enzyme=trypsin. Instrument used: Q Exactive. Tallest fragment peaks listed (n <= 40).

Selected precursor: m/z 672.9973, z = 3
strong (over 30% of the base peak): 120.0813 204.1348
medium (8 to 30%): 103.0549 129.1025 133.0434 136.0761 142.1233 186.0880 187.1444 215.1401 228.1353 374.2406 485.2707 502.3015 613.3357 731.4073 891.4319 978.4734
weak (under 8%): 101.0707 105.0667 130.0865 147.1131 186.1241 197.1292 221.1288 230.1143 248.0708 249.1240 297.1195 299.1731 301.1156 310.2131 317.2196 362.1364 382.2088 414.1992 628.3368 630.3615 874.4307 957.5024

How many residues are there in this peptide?
18 residues.

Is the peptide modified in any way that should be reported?
Yep: carbamidomethylation on C11.

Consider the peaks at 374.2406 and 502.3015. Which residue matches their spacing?
The interval measures 128.0609 and matches glutamine (Q), residue mass 128.0586.

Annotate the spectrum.
ion	m/z
imm(Q)	101.0707
imm(F)	120.0813
y1-18	129.1025
y1-17	130.0865
imm(C(cam))	133.0434
imm(Y)	136.0761
y1	147.1131
internal-NA	186.0880
y2-18	186.1241
a2	187.1444
b2-18	197.1292
y2	204.1348
b2	215.1401
internal-TF-28	221.1288
internal-LN	228.1353
internal-TQ	230.1143
internal-SC[Carbamidomethyl]	248.0708
internal-TF	249.1240
internal-LNA	299.1731
internal-NAD	301.1156
b3-18	310.2131
y3	317.2196
y4	374.2406
internal-LNAD	414.1992
y5-17	485.2707
y5	502.3015
y6-17	613.3357
b6	628.3368
y6	630.3615
y7	731.4073
b8-18	874.4307
y8	891.4319
y9	978.4734

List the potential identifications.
{"LTLNADYTFSC[Carbamidomethyl]TQQGLGK": 0.99}

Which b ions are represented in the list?
b2 and b6.